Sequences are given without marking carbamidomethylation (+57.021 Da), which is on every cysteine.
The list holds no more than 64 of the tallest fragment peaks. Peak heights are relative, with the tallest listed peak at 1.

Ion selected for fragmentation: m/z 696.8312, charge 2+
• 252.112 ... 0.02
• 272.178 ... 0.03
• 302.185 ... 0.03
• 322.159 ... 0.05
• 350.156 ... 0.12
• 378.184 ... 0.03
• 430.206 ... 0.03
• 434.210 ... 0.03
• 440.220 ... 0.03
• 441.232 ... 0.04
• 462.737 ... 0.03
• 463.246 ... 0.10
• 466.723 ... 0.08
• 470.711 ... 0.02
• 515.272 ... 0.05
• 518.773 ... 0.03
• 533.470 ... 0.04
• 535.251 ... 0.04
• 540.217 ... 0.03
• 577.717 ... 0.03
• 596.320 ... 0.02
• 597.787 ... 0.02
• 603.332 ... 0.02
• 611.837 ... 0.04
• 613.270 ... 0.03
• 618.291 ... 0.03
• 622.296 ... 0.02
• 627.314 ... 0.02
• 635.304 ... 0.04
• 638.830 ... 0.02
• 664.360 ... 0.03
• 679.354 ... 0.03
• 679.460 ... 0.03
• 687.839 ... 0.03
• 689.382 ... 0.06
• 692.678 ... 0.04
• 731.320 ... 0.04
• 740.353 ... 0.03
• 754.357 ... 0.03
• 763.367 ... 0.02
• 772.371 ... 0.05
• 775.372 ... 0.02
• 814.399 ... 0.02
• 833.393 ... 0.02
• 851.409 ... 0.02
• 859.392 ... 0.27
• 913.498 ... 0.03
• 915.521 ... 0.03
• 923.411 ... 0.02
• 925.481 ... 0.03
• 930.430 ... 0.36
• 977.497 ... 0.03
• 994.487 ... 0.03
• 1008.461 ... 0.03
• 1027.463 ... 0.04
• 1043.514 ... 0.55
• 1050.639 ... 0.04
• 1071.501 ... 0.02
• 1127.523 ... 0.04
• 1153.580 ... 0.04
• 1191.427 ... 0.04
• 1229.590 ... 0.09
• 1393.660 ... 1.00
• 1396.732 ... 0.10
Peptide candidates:
1) YWIASHTTEER - very high
Modified residues: none
Theoretical neutral mass: 1391.6470 Da
Precursor error: +0.6 ppm
Intensity explained: 38%
Bond coverage: 7 of 10
Cleavage: one end was not made by the enzyme
Residues the ladder does not order: T8-R11
Peak identities:
1043.514 y9
930.430 y8
859.392 y7
350.156 b2
1229.590 y10
772.371 y6
322.159 a2
635.304 y5
740.353 b6-H2O
687.839 parent-H2O 2+
430.206 b7 2+
754.357 y6-H2O
1071.501 b9-H2O

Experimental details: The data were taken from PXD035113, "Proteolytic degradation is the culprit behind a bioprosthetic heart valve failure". Species sampled: Homo sapiens. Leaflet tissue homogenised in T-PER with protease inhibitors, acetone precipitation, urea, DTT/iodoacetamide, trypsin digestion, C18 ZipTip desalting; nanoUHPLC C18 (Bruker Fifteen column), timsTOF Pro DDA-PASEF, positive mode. The peptides result from digestion with trypsin.